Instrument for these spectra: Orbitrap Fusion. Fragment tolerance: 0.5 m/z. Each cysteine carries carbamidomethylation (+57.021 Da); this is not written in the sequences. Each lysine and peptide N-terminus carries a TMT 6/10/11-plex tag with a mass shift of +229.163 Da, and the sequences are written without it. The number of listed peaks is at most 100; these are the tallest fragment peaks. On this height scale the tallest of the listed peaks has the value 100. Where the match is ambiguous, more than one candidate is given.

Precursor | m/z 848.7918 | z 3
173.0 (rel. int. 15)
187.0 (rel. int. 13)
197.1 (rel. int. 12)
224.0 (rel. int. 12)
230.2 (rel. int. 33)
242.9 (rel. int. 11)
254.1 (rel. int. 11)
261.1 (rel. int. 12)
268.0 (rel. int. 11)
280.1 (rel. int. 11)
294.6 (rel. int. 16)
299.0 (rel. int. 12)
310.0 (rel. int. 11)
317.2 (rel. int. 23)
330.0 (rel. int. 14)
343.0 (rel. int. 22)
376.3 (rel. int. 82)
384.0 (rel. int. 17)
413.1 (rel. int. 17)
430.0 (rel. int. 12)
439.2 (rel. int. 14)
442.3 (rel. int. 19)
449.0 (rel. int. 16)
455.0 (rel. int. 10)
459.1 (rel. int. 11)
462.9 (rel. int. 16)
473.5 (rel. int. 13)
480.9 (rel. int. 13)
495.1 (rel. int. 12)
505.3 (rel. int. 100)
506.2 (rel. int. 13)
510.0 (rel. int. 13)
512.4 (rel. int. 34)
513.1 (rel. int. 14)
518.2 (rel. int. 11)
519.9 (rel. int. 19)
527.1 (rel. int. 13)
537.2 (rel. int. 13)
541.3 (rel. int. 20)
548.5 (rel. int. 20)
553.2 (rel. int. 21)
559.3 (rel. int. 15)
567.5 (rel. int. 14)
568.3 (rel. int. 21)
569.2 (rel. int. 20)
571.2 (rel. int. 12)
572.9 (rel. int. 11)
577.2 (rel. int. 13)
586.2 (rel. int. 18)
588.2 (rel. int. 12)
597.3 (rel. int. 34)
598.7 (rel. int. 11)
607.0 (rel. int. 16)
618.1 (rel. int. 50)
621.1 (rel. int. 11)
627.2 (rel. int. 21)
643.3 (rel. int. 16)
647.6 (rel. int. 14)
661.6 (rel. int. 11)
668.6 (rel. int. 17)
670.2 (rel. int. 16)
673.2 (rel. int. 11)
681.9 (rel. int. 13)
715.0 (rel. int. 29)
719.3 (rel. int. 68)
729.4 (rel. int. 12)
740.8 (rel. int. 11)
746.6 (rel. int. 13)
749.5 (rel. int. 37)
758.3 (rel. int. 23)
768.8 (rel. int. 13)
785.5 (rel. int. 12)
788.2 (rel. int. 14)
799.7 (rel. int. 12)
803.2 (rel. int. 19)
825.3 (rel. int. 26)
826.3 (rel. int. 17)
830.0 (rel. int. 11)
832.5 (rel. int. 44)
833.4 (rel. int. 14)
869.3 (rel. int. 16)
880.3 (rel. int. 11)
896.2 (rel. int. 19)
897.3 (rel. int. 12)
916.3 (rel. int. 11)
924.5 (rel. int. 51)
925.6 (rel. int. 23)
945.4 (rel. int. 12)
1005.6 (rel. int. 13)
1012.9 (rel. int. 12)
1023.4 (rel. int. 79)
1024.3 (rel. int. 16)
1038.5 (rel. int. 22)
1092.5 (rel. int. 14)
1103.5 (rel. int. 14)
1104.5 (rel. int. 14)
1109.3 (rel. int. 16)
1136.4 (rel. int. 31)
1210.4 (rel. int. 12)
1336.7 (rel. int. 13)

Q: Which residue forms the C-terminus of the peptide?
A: K, that is, lysine.

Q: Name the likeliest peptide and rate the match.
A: LES[Phospho]GEVVIGDGSFLITLEK
How sure: confident
Runners-up: none

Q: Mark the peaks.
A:
m/z 376.3: y1
m/z 505.3: y2
m/z 618.1: y3
m/z 719.3: y4
m/z 832.5: y5
m/z 945.4: y6
m/z 1092.5: y7
m/z 825.3: b5
m/z 924.5: b6
m/z 1023.4: b7
m/z 512.4: b7++
m/z 1136.4: b8
m/z 597.3: b9++
m/z 541.3: b3-H3PO4
m/z 1038.5: b8-H3PO4
m/z 506.2: y2 isotope
m/z 833.4: y5 isotope
m/z 925.6: b6 isotope
m/z 1024.3: b7 isotope